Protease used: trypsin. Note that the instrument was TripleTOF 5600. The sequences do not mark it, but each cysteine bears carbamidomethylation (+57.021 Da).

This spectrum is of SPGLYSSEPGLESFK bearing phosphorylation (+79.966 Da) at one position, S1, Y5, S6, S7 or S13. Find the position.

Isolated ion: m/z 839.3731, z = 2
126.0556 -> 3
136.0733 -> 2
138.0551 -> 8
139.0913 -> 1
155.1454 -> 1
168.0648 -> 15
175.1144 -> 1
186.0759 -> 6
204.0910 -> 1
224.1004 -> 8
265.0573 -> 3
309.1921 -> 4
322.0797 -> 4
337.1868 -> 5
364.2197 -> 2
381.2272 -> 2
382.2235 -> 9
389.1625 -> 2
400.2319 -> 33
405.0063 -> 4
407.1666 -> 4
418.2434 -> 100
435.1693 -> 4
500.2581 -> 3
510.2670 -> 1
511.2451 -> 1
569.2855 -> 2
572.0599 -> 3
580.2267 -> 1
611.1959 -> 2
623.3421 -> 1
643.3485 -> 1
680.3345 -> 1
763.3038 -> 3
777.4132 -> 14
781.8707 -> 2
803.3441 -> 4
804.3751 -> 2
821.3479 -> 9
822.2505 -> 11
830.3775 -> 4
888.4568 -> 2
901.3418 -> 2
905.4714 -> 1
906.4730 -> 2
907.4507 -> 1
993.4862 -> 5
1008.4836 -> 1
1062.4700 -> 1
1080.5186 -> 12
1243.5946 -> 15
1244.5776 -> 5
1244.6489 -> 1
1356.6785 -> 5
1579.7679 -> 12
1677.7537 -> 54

The position is S1, as in S(ph)PGLYSSEPGLESFK. Judged by b(4)+ at 435.1693, y(11)+ at 1243.5946 and y(12)+ at 1356.6785, the fit is to S1 and not to Y5. A fit to y(10)+ at 1080.5186, y(11)+ at 1243.5946 and y(12)+ at 1356.6785 is obtained with S1 and not with S6. y(9)+ at 993.4862, y(10)+ at 1080.5186 and y(11)+ at 1243.5946 can be explained by S1 but not by S7.

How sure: very high
Peaks accounted for: 136.0733: imm Y, 224.1004: b(3)-H3PO4+, 265.0573: b(2)+, 322.0797: b(3)+, 337.1868: b(4)-H3PO4+, 435.1693: b(4)+, 500.2581: b(5)-H3PO4+, 580.2267: b(5)-H2O+, 623.3421: y(5)+, 777.4132: y(7)+, 803.3441: b(8)-H3PO4+, 830.3775: parent-H2O++, 888.4568: y(8)-H2O+, 901.3418: b(8)+, 906.4730: y(8)+, 993.4862: y(9)+, 1080.5186: y(10)+, 1243.5946: y(11)+, 1356.6785: y(12)+, 1677.7537: parent+